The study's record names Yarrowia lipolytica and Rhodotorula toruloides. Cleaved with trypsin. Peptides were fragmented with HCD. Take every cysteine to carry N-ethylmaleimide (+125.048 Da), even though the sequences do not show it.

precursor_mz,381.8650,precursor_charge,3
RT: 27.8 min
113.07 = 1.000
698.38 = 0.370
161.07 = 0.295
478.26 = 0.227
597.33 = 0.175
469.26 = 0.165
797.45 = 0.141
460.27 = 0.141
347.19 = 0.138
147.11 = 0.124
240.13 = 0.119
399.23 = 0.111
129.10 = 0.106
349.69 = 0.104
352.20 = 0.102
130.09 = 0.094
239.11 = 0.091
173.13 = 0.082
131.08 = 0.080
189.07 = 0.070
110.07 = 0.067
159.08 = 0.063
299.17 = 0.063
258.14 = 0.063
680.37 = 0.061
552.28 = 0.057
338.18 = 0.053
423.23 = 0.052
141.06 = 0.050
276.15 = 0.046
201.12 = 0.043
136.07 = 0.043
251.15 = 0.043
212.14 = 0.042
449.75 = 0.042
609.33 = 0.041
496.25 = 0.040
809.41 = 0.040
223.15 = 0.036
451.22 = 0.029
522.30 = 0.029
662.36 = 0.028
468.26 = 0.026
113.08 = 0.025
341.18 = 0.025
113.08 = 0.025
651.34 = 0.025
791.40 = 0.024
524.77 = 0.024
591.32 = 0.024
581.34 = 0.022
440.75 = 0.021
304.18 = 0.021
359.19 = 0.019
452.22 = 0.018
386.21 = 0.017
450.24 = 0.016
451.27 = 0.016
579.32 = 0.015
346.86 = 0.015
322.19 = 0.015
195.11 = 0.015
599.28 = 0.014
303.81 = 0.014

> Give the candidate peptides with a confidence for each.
{"GMGTVTHIAEK": 0.99}

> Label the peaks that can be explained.
immonium H (110.07) | y1-H2O (129.10) | y1-NH3 (130.09) | int(GT-CO) (131.08) | int(GT-H2O) (141.06) | y1 (147.11) | int(GT) (159.08) | a2 (161.07) | int(TV-CO) (173.13) | b2 (189.07) | int(TV) (201.12) | int(HI-CO) (223.15) | int(TH) (239.11) | int(HI) (251.15) | y2-H2O (258.14) | y2 (276.15) | y5++ (299.17) | int(HIA) (322.19) | int(VTH) (338.18) | y6-NH3++ (341.18) | y3 (347.19) | y6++ (349.69) | int(THI) (352.20) | int(GTVT) (359.19) | y7++ (399.23) | int(THIA) (423.23) | y8-H2O++ (440.75) | y8++ (449.75) | int(HIAE) (451.22) | int(VTHI) (451.27) | y4 (460.27) | y9-H2O++ (469.26) | y9++ (478.26) | y5-H2O (579.32) | y5 (597.33) | y6-H2O (680.37) | y6 (698.38) | y7 (797.45)

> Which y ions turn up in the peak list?
y1, y2, y3, y4, y5, y6, y7, y8 and y9.